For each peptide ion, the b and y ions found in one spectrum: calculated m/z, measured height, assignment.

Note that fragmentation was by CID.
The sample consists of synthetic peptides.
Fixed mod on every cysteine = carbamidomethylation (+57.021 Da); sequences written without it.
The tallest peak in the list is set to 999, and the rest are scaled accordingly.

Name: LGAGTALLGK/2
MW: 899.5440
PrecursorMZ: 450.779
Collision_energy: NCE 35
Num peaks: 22
147.113 18 y1
171.113 507 b2
204.134 238 y2
242.150 222 b3
251.173 1 y5 2+
299.171 73 b4
301.697 8 y6 2+
317.218 201 y3
330.208 2 y7 2+
365.727 87 y8 2+
394.237 27 y9 2+
400.219 64 b5
430.302 144 y4
471.256 33 b6
501.340 300 y5
584.340 91 b7
602.387 272 y6
659.409 765 y7
697.424 143 b8
730.446 999 y8
754.446 26 b9
787.467 756 y9

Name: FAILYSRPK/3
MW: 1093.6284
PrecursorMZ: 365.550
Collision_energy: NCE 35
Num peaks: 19
147.113 2 y1
219.113 203 b2
244.153 12 y4 2+
244.166 12 y2
325.685 32 y5 2+
332.197 23 b3
382.227 132 y6 2+
400.267 5 y3
426.242 2 b7 2+
438.769 999 y7 2+
445.281 9 b4
474.287 328 y8 2+
474.769 328 b8 2+
487.299 32 y4
608.344 1 b5
650.362 63 y5
695.376 1 b6
763.446 9 y6
851.477 1 b7

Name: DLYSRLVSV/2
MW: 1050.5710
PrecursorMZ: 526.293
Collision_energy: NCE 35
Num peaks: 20
205.118 462 y2
229.118 102 b2
287.190 1 y5 2+
304.187 51 y3
318.161 1 b5 2+
330.706 1 y6 2+
374.703 17 b6 2+
392.182 56 b3
412.237 192 y7 2+
417.271 21 y4
424.237 76 b7 2+
467.753 258 b8 2+
479.214 18 b4
573.372 33 y5
635.315 45 b5
660.404 180 y6
748.399 140 b6
823.467 281 y7
847.467 999 b7
934.499 124 b8

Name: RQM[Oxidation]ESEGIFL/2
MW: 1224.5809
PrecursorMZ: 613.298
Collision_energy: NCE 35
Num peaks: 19
279.170 441 y2
285.167 4 b2
389.163 1 b6 2+
392.254 5 y3
417.674 6 b7 2+
432.202 10 b3
449.276 17 y4
474.216 186 b8 2+
547.750 999 b9 2+
561.245 22 b4
578.318 16 y5
648.277 24 b5
665.350 9 y6
777.320 45 b6
794.393 7 y7
834.341 36 b7
941.428 3 y8
947.425 873 b8
1094.494 28 b9

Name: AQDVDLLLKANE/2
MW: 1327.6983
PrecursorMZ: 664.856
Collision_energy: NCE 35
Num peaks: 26
200.103 45 b2
262.103 129 y2
315.130 209 b3
333.140 140 y3
344.205 13 y6 2+
414.198 150 b4
458.261 18 y8 2+
461.235 999 y4
498.790 34 b9 2+
529.225 159 b5
534.308 122 b10 2+
565.309 9 y10 2+
574.320 747 y5
591.330 859 b11 2+
629.338 25 y11 2+
642.309 284 b6
687.404 440 y6
755.393 479 b7
800.488 273 y7
868.477 773 b8
915.515 585 y8
996.572 298 b9
1014.583 134 y9
1067.609 432 b10
1129.610 405 y10
1181.652 101 b11

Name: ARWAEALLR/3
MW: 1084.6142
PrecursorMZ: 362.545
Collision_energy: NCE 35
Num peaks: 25
144.605 5 y2 2+
175.119 109 y1
201.147 195 y3 2+
207.616 10 b3 2+
228.146 74 b2
236.666 298 y4 2+
243.135 89 b4 2+
288.203 851 y2
301.187 52 y5 2+
307.656 873 b5 2+
336.706 16 y6 2+
343.174 716 b6 2+
399.716 663 b7 2+
401.287 806 y3
414.225 33 b3
429.745 21 y7 2+
456.259 75 b8 2+
472.324 999 y4
485.262 291 b4
507.796 11 y8 2+
601.367 153 y5
614.305 312 b5
672.404 7 y6
685.342 185 b6
798.426 11 b7

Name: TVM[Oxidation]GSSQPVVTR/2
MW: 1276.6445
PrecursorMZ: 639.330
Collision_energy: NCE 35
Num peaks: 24
201.123 13 b2
276.167 137 y2
348.159 34 b3
350.211 1 y6 2+
375.235 95 y3
393.727 1 y7 2+
405.180 14 b4
437.243 1 y8 2+
474.303 37 y4
492.212 28 b5
539.271 999 y10 2+
571.356 424 y5
579.244 22 b6
588.806 21 y11 2+
699.415 95 y6
707.303 120 b7
786.447 140 y7
804.356 2 b8
873.479 43 y8
903.424 40 b9
930.500 191 y9
1002.492 90 b10
1077.536 81 y10
1103.540 13 b11

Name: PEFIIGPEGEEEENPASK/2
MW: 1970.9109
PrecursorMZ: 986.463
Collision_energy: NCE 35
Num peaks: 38
305.182 3 y3
374.171 142 b3
402.235 45 y4
487.255 185 b4
516.278 48 y5
545.238 5 y10 2+
600.339 154 b5
609.760 2 y11 2+
645.320 25 y6
657.361 86 b6
658.286 19 y12 2+
686.797 20 y13 2+
743.339 40 y14 2+
754.413 4 b7
774.363 37 y7
799.881 17 y15 2+
873.415 55 y16 2+
883.456 54 b8
903.405 55 y8
937.936 9 y17 2+
940.477 15 b9
1032.448 20 y9
1069.520 32 b10
1089.469 90 y10
1198.563 21 b11
1218.512 13 y11
1315.565 441 y12
1327.605 32 b12
1372.586 999 y13
1456.648 36 b13
1485.670 301 y14
1570.691 80 b14
1598.754 47 y15
1667.744 2 b15
1738.781 21 b16
1745.823 14 y16
1825.813 15 b17
1874.865 1 y17

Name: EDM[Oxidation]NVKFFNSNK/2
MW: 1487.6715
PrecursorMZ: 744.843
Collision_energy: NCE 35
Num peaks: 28
245.077 8 b2
261.156 54 y2
348.188 97 y3
367.163 4 b6 2+
392.112 45 b3
462.231 195 y4
492.269 11 y8 2+
506.155 62 b4
514.231 14 b8 2+
571.253 34 b9 2+
605.224 217 b5
609.299 332 y5
614.769 105 b10 2+
622.808 999 y10 2+
671.790 77 b11 2+
680.322 343 y11 2+
733.319 40 b6
756.367 524 y6
880.387 91 b7
884.462 803 y7
983.531 106 y8
1027.455 110 b8
1097.574 103 y9
1141.498 55 b9
1228.530 36 b10
1244.609 17 y10
1342.573 75 b11
1359.636 4 y11

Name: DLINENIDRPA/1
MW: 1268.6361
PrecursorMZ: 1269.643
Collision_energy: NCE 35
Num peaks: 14
456.245 5 b4
458.236 6 y4
571.320 13 y5
585.288 20 b5
685.363 178 y6
699.331 19 b6
812.415 41 b7
814.405 29 y7
927.442 8 b8
928.448 22 y8
1041.532 36 y9
1083.543 306 b9
1154.616 999 y10
1180.596 34 b10